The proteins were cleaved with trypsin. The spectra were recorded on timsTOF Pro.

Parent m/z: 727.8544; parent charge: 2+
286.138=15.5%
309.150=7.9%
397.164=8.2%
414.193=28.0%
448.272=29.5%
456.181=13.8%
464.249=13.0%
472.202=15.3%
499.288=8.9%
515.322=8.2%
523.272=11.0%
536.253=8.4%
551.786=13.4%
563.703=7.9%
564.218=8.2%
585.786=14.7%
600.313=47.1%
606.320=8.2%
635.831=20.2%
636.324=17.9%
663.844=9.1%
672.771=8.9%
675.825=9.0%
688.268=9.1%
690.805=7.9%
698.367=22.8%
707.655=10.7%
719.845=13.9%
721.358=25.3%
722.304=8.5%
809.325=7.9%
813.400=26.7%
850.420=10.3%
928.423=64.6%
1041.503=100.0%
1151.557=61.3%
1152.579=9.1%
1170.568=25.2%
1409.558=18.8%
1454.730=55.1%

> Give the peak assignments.
448.272 y4
698.367 y6 +SY
813.400 y7 +D
928.423 y8 +D
1041.503 y9 +L
286.138 b3 +DGL
414.193 b4 +Q
1151.557 y10-H2O
397.164 b4-NH3
472.202 internal QLDD

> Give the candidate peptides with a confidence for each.
DGLQLDDSYISTK
Reliability: confident, 99%

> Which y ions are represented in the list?
y4, y6, y7, y8 and y9.

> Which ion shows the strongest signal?
The signal at m/z 1041.503 corresponds to y9, namely the last 9 residues (LDDSYISTK), charge 1+.